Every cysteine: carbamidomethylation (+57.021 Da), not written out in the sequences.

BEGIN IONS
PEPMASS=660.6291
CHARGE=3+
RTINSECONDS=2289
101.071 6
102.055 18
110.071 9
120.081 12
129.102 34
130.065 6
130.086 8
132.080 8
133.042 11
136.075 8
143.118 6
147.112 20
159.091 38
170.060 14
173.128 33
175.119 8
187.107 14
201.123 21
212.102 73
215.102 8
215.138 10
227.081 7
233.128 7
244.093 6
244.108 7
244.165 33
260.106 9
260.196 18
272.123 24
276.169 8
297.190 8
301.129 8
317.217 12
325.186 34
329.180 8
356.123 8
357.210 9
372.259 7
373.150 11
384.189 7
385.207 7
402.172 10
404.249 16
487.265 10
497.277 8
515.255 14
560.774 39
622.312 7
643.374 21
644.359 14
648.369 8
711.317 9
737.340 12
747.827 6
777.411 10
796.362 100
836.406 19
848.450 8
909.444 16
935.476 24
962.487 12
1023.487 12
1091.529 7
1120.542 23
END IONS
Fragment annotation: 159.091 [immonium W], 129.102 [y1-H2O], 244.165 [y2], 147.112 [y1], 102.055 [immonium E], 120.081 [immonium F], 962.487 [y8], 373.150 [b3], 133.042 [immonium C(cam)], 777.411 [y6], 130.086 [y1-NH3], 648.369 [y5], 848.450 [y7], 372.259 [y3], 244.108 [b2], 1091.529 [y9], 747.827 [y12^2]
Peptide candidates:
1. WGEICNEENAEEFKPK | almost certain
Chemical formula: C86H126N22O30S
Calculated mass: 1978.8731 Da
Intensity explained: 25%
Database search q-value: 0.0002
Stretches of unproven order: W1-G2, C5-E7, E12-F13

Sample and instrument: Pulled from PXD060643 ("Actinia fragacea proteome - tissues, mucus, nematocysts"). The sample under study is from Actinia fragacea. Experimental condition: extract: SDT buffer protein extract, trypsin digest. The protease here was trypsin. Spectra were acquired by HCD fragmentation; the instrument was Q Exactive HF.